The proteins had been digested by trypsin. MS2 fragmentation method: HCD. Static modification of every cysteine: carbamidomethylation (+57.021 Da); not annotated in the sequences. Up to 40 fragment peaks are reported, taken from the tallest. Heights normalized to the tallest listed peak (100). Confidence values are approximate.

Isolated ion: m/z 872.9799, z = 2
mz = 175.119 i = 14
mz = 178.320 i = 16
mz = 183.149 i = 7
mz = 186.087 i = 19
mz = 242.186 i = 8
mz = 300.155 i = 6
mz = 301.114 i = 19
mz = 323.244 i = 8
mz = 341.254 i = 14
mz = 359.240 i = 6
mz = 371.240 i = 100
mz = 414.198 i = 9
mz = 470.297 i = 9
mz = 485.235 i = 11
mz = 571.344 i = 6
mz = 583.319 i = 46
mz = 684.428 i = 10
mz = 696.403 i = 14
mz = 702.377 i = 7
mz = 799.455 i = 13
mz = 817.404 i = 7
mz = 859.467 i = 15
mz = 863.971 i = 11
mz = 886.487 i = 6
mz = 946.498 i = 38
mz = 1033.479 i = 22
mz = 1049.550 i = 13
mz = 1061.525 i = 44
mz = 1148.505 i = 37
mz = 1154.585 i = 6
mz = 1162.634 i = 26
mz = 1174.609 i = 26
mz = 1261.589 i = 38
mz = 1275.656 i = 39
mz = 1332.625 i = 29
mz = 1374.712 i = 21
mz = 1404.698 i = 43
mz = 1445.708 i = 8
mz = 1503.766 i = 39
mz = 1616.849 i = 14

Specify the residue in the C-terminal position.
Residue: arginine (R).

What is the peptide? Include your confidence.
- KLVETLDSYIPDPVR, 99%

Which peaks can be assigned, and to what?
175.12 (y1); 242.19 (b2); 323.24 (b3-H2O); 341.25 (b3); 371.24 (y3); 470.30 (b4); 571.34 (b5); 583.32 (y5); 684.43 (b6); 696.40 (y6); 799.46 (b7); 859.47 (y7); 863.97 (p-H2O++); 886.49 (b8); 946.50 (y8); 1049.55 (b9); 1061.53 (y9); 1162.63 (b10); 1174.61 (y10); 1275.66 (y11); 1374.71 (b12); 1404.70 (y12); 1503.77 (y13); 1616.85 (y14)

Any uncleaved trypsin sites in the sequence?
The enzyme failed to cut after K1, giving a count of 1.